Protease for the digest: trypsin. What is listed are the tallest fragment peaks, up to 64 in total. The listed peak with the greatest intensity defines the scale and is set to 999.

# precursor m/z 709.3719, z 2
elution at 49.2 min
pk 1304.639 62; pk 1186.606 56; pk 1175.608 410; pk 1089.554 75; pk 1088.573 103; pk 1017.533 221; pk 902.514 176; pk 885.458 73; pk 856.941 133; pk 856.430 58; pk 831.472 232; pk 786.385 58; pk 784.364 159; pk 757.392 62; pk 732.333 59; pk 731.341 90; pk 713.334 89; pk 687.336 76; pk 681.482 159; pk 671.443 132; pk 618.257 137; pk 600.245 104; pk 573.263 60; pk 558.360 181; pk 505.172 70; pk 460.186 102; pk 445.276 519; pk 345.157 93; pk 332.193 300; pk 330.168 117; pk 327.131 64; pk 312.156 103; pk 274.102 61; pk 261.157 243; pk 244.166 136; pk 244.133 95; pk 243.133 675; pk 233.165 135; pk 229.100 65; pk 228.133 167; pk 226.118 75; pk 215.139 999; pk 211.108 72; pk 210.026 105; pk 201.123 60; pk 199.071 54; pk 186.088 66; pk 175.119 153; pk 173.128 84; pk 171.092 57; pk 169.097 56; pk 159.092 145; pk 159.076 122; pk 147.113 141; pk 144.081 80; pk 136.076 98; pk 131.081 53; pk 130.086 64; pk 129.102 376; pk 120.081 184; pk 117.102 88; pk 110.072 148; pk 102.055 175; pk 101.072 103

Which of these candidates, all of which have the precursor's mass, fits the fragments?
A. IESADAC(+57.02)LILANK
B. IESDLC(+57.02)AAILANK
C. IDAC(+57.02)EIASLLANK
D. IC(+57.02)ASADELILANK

Final answer: A, IESADAC(+57.02)LILANK. Ion matches (b and y): 14 for A, 10 for B, 7 for C and 9 for D.

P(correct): 99%
Peak labels:
ion	m/z
a2	215.139
b2	243.133
y4	445.276
y11	1175.608
y1-H2O	129.102
y3	332.193
y2	261.157
y7	831.472
y9	1017.533
y5	558.360
y8	902.514
imm. E	102.055
y1	147.113
y6	671.443
internal SA	159.076
b3	330.168
y10	1088.573
b3-H2O	312.156
internal DAC(+57.02)L	460.186
y2-NH3	244.133
internal AC(+57.02)L	345.157
internal AN	186.088
y1-NH3	130.086
y12	1304.639
internal SAD	274.102
internal SA-CO	131.081